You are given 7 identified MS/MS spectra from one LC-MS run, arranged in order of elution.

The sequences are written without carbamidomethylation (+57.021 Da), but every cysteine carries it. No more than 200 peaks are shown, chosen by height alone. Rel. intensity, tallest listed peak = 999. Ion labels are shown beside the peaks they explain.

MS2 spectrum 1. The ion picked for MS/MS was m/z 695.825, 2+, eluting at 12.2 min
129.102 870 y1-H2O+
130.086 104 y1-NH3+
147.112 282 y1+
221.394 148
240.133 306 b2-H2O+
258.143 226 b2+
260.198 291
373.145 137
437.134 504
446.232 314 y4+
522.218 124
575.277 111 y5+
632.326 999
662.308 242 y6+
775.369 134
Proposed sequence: EKDDQLSEGNQK
How sure: fairly high

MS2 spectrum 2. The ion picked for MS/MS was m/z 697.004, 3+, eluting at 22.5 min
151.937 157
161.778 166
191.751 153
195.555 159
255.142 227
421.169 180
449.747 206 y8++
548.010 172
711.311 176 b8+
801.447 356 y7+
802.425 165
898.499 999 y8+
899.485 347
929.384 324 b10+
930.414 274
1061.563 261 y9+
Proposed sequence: AGVHSGDSM(ox)AVYPPQTLSQK
How sure: fairly high

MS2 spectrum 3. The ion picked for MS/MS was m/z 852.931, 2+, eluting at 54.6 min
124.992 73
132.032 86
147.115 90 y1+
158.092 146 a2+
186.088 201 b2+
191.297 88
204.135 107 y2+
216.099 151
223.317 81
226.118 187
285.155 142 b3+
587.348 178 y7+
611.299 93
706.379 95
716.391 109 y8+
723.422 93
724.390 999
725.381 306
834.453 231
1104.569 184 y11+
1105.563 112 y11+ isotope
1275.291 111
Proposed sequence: NAVTNTPQYEGGVGIGK
How sure: fairly high

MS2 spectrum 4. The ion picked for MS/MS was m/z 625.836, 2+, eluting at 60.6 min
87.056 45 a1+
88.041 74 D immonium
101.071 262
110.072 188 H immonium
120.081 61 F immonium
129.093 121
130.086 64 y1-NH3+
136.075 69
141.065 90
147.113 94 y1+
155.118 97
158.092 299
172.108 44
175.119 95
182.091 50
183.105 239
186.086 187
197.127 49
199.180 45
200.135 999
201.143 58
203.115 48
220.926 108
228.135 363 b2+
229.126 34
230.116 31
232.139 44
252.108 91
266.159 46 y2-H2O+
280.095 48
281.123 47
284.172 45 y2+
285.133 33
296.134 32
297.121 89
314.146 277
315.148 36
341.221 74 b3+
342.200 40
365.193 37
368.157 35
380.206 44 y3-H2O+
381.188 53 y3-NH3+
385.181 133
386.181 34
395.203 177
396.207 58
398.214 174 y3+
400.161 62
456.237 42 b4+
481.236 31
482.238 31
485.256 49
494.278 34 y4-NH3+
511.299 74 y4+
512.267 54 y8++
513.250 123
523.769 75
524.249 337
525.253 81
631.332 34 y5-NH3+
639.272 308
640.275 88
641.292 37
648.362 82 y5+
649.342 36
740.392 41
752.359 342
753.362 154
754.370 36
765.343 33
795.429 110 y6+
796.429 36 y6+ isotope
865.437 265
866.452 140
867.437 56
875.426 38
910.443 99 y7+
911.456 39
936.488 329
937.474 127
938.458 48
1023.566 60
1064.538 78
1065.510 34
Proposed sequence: NLIDFHINHK
How sure: high

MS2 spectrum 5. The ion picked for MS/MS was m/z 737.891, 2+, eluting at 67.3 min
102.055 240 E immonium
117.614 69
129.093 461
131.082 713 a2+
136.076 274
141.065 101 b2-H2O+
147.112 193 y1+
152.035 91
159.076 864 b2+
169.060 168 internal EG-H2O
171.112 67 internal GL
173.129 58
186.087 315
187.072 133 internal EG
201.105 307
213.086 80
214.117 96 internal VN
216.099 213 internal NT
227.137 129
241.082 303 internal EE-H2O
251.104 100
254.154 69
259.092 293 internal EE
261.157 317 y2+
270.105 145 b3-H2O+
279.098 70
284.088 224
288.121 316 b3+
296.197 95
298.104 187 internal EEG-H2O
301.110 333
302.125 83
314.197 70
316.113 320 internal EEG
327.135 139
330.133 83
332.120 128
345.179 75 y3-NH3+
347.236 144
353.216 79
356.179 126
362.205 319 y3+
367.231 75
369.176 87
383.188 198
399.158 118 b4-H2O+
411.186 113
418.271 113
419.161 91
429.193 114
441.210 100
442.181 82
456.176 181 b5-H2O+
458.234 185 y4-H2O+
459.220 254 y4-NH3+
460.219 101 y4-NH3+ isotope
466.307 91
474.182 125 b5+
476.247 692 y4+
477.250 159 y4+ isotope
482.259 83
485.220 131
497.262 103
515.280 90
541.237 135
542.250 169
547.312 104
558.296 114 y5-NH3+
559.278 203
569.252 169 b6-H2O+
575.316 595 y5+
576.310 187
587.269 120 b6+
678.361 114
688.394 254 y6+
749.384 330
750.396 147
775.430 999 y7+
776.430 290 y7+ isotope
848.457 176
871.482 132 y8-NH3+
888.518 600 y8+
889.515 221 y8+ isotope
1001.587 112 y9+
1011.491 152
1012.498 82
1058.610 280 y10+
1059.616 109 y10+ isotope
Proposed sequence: SAEEGLISIVNTNK
How sure: high

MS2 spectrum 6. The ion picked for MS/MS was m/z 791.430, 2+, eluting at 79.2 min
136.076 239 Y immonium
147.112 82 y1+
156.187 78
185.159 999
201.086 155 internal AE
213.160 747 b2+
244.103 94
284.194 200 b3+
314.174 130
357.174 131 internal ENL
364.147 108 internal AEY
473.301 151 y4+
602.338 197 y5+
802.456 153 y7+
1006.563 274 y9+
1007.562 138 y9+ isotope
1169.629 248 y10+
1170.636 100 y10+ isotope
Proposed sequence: VLAEYGFTVENLVK
How sure: high

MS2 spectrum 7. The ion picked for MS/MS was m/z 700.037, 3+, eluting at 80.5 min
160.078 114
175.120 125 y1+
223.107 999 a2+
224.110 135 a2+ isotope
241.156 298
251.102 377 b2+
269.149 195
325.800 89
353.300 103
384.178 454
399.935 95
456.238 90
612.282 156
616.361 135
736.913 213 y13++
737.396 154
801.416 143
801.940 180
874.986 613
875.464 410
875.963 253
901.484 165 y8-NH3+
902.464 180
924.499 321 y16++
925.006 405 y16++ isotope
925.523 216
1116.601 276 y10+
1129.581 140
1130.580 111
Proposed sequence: SYVFESLRPTPELSFAVR
How sure: fairly high

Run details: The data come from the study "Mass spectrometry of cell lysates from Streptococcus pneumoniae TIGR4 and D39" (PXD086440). The study covers Streptococcus pneumoniae TIGR4 and Streptococcus pneumoniae D39. Sample details: strain: TIGR4; genotype: wild type; material: cell lysate; extract: size-exclusion fractions 4-5, >10 kDa, SDS-PAGE band. The proteins underwent trypsin digestion. Mass spectrometer used: Q Exactive HF.